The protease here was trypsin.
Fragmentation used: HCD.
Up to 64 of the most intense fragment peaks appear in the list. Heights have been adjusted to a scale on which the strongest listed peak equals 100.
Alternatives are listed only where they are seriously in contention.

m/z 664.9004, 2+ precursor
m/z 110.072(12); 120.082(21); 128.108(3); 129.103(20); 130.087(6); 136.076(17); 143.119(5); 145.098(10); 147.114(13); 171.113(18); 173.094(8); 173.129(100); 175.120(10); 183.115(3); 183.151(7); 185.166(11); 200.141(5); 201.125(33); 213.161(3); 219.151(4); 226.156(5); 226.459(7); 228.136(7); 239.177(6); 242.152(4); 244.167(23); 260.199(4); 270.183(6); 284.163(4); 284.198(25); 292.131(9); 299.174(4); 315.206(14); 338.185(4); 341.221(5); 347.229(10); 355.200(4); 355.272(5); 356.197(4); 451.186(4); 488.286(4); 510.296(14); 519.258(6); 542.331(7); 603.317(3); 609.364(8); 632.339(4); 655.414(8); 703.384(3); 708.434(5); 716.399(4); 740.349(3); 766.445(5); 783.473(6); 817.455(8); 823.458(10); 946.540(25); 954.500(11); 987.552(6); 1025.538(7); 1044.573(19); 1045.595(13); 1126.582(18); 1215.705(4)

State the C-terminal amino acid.
Lysine, symbol K.

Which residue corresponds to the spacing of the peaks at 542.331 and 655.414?
Here the gap is 113.083, a match for leucine or isoleucine (L/I) with its residue mass of 113.084.

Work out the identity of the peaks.
y_1-H2O	129.103
y_1-NH3	130.087
Imm-Y	136.076
a_2	143.119
y_1	147.114
b_2	171.113
y_2-H2O	226.156
y_2	244.167
internal-GLV	270.183
b_3	284.198
internal-NIA	299.174
y_3	315.206
internal-INI	341.221
internal-YQIN	519.258
y_5	542.331
y_6	655.414
y_7-NH3	766.445
y_7	783.473
y_8	946.540
y_9	1045.595
y_11	1215.705

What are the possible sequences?
IGLVYQINIAPK
Est. probability: 99%
Another precursor seems to contribute: TVTAMDVVYSLK, 2+, precursor 663.85. Ions: b_2 201.125, y_2 260.199, y_3 347.229, y_4 510.296, y_5 609.364, y_6 708.434, y_7 823.458, y_8 954.500, y_9 1025.538, y_10 1126.582